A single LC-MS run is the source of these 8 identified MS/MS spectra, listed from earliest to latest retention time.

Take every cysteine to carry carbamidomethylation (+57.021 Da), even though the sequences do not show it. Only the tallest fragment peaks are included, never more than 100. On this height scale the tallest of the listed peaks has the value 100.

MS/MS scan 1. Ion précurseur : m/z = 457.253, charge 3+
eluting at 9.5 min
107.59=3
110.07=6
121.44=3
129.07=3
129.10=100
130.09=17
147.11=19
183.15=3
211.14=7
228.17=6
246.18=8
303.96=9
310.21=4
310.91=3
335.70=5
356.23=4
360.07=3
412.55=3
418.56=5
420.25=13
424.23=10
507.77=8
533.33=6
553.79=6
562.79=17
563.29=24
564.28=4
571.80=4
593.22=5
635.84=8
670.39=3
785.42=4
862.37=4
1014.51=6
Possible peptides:
#1 VKQTQDHISSVK (high, 99%)
Cleavages seen: 9 of 11 | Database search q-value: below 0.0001 | Order not fixed by the main ion series: T4-Q5
Identified fragments: Imm-H at 110.07; y1-H2O at 129.10; y1-NH3 at 130.09; y1 at 147.11; b2-NH3 at 211.14; b2 at 228.17; y2 at 246.18; y6 2+ at 335.70; b3 at 356.23; y4 at 420.25; y11 3+ at 424.23; y9 2+ at 507.77; y5 at 533.33; b10-H2O 2+ at 553.79; b10 2+ at 562.79; y10-NH3 2+ at 563.29; y10 2+ at 571.80; y11 2+ at 635.84; y6 at 670.39; y7 at 785.42

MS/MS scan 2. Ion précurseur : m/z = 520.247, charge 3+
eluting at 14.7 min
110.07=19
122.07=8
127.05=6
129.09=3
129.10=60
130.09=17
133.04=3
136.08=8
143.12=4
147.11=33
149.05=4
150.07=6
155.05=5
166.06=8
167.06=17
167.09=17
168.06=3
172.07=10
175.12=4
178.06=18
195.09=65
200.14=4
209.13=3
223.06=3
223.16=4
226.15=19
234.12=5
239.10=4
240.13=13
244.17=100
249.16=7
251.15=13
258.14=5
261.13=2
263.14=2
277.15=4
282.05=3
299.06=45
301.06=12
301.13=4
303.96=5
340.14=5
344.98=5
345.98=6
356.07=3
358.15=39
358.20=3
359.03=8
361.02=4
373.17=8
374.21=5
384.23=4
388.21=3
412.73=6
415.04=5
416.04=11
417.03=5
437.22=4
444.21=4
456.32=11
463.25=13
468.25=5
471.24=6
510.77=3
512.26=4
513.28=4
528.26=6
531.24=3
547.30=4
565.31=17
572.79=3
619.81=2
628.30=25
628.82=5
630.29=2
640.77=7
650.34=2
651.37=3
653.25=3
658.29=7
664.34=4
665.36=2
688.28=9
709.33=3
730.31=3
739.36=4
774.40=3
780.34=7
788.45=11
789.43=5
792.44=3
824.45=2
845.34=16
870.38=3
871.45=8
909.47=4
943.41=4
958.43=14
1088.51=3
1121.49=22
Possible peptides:
#1 GHYIGCPSAKEDPK (high, 99%)
Cleavages seen: 8 of 13 | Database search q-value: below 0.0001 | Order not fixed by the main ion series: G1-H2, I4-G5, S8-A9, K10-D12
Identified fragments: Imm-H at 110.07; y1-H2O at 129.10; y1-NH3 at 130.09; Imm-C(cam) at 133.04; Imm-Y at 136.08; y1 at 147.11; a2 at 167.09; b2 at 195.09; y2-H2O at 226.15; y2 at 244.17; b3-H2O at 340.14; b3 at 358.15; int. KED at 373.17; int. PSAK at 384.23; int. AKED at 444.21; b5 at 528.26; int. PSAKED at 628.30; b12 2+ at 658.29; b6 at 688.28; y7 at 774.40; y8 at 871.45; b9 at 943.41

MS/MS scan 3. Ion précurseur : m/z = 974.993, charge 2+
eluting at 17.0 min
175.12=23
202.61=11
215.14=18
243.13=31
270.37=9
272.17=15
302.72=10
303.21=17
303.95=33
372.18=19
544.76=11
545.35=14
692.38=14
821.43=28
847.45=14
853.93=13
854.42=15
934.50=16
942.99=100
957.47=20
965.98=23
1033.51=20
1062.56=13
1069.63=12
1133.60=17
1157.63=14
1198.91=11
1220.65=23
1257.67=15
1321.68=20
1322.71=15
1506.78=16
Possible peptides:
#1 LEEAGGATSAQIEM[+15.9949]NKKR (high, 99%)
Cleavages seen: 13 of 17 | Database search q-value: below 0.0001 | Order not fixed by the main ion series: L1-E2, G5-A7, N15-K16
Identified fragments: y1 at 175.12; a2 at 215.14; b2 at 243.13; y2 at 303.21; b3 at 372.18; y4 at 545.35; y5 at 692.38; y6 at 821.43; y16 2+ at 853.93; y7 at 934.50; precursor-CH4SO 2+ at 942.99; precursor-H2O 2+ at 965.98; y8 at 1062.56; y9 at 1133.60; y10 at 1220.65; y11 at 1321.68; y14 at 1506.78

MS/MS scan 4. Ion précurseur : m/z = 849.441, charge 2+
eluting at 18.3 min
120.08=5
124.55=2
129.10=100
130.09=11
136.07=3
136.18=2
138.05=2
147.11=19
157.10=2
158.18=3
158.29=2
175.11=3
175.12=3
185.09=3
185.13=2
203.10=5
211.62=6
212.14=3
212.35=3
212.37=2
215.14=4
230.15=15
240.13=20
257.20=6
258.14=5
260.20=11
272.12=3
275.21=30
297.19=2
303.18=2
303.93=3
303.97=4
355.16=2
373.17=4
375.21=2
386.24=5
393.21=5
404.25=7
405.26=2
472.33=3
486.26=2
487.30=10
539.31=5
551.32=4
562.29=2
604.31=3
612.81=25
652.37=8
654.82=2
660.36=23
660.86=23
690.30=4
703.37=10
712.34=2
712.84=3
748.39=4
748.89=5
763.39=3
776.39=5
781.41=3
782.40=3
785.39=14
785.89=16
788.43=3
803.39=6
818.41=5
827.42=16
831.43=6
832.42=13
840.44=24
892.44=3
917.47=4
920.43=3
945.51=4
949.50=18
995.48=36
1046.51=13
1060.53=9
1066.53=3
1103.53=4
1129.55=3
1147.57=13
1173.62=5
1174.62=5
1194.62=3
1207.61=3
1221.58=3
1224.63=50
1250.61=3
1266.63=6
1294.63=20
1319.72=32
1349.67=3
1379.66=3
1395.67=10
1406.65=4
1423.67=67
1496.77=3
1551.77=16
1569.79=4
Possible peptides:
#1 TTSTLQREETFEKK (high, 99%)
Cleavages seen: 9 of 13 | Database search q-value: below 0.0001 | Order not fixed by the main ion series: S3-L5, Q6-R7
Identified fragments: Imm-F at 120.08; y1-H2O at 129.10; y1-NH3 at 130.09; y1 at 147.11; a2 at 175.11; b2-H2O at 185.09; b2 at 203.10; y2-H2O at 257.20; b3-H2O at 272.12; y2 at 275.21; b4-H2O at 373.17; y3-H2O at 386.24; y3 at 404.25; b5-H2O at 486.26; y4 at 551.32; y5 at 652.37; b12 2+ at 712.34; b12 2+ M+1 at 712.84; y12 2+ at 748.39; y12 2+ M+1 at 748.89; y6-H2O at 763.39; b13 2+ at 776.39; y6 at 781.41; b7 at 788.43; precursor-H2O 2+ at 840.44; y7-H2O at 892.44; b8 at 917.47; b9 at 1046.51; b10-H2O at 1129.55; b10 at 1147.57; y9 at 1194.62; a11 at 1266.63; b11 at 1294.63; a12 at 1395.67; b12-NH3 at 1406.65; b12 at 1423.67; b13 at 1551.77

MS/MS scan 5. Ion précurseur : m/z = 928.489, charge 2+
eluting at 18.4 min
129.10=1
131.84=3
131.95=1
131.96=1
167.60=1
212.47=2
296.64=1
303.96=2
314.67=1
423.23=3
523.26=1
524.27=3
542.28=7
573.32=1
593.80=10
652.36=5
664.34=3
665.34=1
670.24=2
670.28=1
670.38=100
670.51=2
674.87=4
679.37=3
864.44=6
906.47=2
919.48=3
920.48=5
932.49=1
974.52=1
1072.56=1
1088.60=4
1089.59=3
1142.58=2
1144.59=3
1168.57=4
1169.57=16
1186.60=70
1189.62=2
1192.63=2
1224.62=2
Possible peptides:
#1 TKYDRPGRPDPPEVTK (fairly high, 90%)
Cleavages seen: 5 of 15 | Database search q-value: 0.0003 | Order not fixed by the main ion series: T1-D4, P6-R8, P9-D10, P12-K16
Identified fragments: y1-H2O at 129.10; int. PPEV at 423.23; int. PGRPD at 523.26; int. PPEVT at 524.27; y5 at 573.32; b10 2+ at 593.80; y6-H2O at 652.36; b5 at 664.34; y6 at 670.38; y12 2+ at 674.87; y8-H2O at 864.44; precursor-H2O 2+ at 919.48; b8 at 974.52; b10-NH3 at 1169.57; b10 at 1186.60; y11 at 1192.63

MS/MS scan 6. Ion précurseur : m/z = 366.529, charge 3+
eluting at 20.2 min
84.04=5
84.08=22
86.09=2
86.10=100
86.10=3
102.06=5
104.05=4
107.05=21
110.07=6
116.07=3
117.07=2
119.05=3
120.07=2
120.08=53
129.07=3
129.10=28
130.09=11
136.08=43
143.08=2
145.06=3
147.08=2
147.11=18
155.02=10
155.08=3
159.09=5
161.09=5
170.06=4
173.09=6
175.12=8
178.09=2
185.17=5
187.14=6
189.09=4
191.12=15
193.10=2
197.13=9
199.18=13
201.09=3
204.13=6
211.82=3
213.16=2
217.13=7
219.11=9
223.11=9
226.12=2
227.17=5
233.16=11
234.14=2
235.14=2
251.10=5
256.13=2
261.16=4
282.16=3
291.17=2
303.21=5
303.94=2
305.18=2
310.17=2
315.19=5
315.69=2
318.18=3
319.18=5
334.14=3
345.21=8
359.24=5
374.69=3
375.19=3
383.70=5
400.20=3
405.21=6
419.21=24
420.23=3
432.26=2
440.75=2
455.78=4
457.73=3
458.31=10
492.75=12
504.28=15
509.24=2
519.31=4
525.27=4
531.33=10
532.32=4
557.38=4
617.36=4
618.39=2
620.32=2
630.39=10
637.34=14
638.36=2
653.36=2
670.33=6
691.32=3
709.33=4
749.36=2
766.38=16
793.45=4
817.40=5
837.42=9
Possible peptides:
#1 IFAENRYGK (high, 99%)
Cleavages seen: 6 of 8 | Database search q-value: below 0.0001 | Order not fixed by the main ion series: N5-Y7
Identified fragments: Imm-E-H2O at 84.04; Imm-K-NH3 at 84.08; Imm-L/I at 86.10; Imm-E at 102.06; Imm-F at 120.08; y1-H2O at 129.10; y1-NH3 at 130.09; Imm-Y at 136.08; y1 at 147.11; int. AE-CO at 173.09; int. FA-CO at 191.12; int. AE at 201.09; y2 at 204.13; int. FA at 219.11; a2 at 233.16; b2 at 261.16; y5 2+ at 319.18; y6-H2O 2+ at 374.69; y6 2+ at 383.70; int. ENR at 400.20; y7 2+ at 419.21; y8 2+ at 492.75; y5-NH3 at 620.32; y5 at 637.34; y6-NH3 at 749.36; y6 at 766.38; y7 at 837.42
Probable second peptide in the scan: ITSYVVEKR (3+), giving y1 at 175.12; y2 at 303.21; y3 at 432.26; y4 at 531.33; y5 at 630.39; y6 at 793.45

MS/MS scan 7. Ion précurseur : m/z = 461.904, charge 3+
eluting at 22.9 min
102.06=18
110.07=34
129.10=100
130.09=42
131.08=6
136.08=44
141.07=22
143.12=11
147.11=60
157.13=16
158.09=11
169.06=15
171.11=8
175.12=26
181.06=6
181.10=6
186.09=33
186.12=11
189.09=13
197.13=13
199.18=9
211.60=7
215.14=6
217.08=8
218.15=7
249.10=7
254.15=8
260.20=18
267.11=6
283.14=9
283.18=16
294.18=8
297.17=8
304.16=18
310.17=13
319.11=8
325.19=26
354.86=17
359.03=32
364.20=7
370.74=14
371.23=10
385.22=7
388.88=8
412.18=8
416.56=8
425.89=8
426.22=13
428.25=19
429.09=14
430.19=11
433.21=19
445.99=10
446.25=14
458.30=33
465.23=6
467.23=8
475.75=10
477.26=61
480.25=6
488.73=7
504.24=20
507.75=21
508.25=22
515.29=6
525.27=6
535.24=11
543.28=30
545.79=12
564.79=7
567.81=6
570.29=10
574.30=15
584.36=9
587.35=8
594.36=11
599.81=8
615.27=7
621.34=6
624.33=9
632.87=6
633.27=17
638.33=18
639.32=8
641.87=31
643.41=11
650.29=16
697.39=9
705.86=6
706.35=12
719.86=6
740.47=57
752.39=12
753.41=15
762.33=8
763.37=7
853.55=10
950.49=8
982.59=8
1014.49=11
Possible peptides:
#1 ANAINM[+15.9949]SDKLYK (fairly high, 90%)
Cleavages seen: 5 of 11 | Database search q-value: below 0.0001 | Order not fixed by the main ion series: A1-N2, A3-I4, N5-M6, S7-L10
Identified fragments: y1-H2O at 129.10; y1-NH3 at 130.09; Imm-Y at 136.08; y1 at 147.11; a2 at 158.09; b2-NH3 at 169.06; b2 at 186.09; y2 at 310.17; y8-CH4SO 2+ at 475.75; y8 2+ at 507.75; y10-CH4SO 2+ at 567.81; y10 2+ at 599.81; y6 at 753.41; y8-CH4SO at 950.49; y8 at 1014.49
Probable second peptide in the scan: IQHELEEAEER (3+), giving y1 at 175.12; y2 at 304.16; y3 at 433.21; y4 at 504.24; b4 at 508.25; b5 at 621.34

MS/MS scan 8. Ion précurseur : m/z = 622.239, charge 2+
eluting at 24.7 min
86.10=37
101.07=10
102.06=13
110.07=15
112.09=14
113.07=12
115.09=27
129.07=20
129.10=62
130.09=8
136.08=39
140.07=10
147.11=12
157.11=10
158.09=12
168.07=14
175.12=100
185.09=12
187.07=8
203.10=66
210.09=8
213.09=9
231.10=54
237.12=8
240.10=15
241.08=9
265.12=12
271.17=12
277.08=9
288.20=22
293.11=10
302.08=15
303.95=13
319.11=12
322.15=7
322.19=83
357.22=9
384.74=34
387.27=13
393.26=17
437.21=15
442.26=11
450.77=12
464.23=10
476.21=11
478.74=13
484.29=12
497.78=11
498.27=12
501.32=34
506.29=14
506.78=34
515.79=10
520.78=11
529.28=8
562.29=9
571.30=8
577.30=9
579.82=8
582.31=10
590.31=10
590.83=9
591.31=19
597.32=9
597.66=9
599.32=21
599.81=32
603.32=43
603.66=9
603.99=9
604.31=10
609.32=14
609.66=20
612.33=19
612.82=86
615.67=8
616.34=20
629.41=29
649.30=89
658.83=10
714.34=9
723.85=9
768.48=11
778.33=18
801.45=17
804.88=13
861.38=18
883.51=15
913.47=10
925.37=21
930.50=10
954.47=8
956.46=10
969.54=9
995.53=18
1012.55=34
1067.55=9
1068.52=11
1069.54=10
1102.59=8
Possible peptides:
#1 NGM[+15.9949]M[+15.9949]EPDDFR (high, 99%)
Cleavages seen: 6 of 9 | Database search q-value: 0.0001 | Order not fixed by the main ion series: N1-M3, P6-D7
Identified fragments: Imm-E at 102.06; Imm-R-NH3 at 112.09; y1-H2O at 157.11; y1-NH3 at 158.09; y1 at 175.12; b3-NH3 at 302.08; b3 at 319.11; y2 at 322.19; y3 at 437.21; y5 at 649.30; y6 at 778.33; y7-CH4SO at 861.38; y7 at 925.37

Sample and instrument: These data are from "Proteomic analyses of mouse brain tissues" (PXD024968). The sample was taken from Mus musculus. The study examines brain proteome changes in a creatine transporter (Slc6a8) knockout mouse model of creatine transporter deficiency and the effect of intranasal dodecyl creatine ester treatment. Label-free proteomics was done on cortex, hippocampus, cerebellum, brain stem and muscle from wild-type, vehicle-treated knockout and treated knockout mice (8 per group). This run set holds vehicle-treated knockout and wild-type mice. Tissue proteins run briefly into an SDS-PAGE gel, single band excised, trypsin digested; label-free shotgun LC-MS/MS on a Q Exactive HF; Mascot search against mouse SwissProt. Digested with trypsin. These are HCD spectra acquired on Q Exactive HF.